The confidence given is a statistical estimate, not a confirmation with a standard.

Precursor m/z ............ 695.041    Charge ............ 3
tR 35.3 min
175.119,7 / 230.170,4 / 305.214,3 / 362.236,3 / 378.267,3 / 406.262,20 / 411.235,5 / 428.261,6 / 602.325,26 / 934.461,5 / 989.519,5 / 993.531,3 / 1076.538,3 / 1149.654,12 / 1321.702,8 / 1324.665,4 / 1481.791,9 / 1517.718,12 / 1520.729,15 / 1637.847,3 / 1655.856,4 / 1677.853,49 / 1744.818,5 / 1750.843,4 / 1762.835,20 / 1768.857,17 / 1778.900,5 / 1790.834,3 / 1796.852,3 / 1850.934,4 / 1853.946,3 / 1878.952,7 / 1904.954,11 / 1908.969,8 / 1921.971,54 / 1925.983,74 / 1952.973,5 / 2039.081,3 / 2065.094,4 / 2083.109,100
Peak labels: y1 +R at 175.12, y4 +PGV at 428.26, y6 +SS at 602.33, y8 +K[+304.2071]D at 1149.65, y10 +GD at 1321.70, y13 +PC[+57.0215]V at 1677.85, b1 +[+304.2071]-T at 406.26, b6 at 934.46, b8 +K[+304.2071]D at 1481.79, b10 +SS at 1655.86, y4-NH3 at 411.24, b10-H2O at 1637.85, a1 at 378.27, precursor at 2083.11, tag ion at 305.21
Best hit: [+304.2071]-TPC[+57.0215]VGDK[+304.2071]DSSPGVR
Estimated probability: 90%
Not ruled out: nothing close
Monoisotopic mass: 2082.1025 Da
Bonds covered: 6 of 13

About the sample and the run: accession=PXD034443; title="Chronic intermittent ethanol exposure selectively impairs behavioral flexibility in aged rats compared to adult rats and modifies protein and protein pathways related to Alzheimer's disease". The sample was prepared from Rattus norvegicus. The sample: material: hippocampus; time: aged (70 weeks old at start); tmt mix: ethanol gavage and water gavage rats; fraction: 1. The digestion used trypsin. These spectra were measured on Q Exactive HF.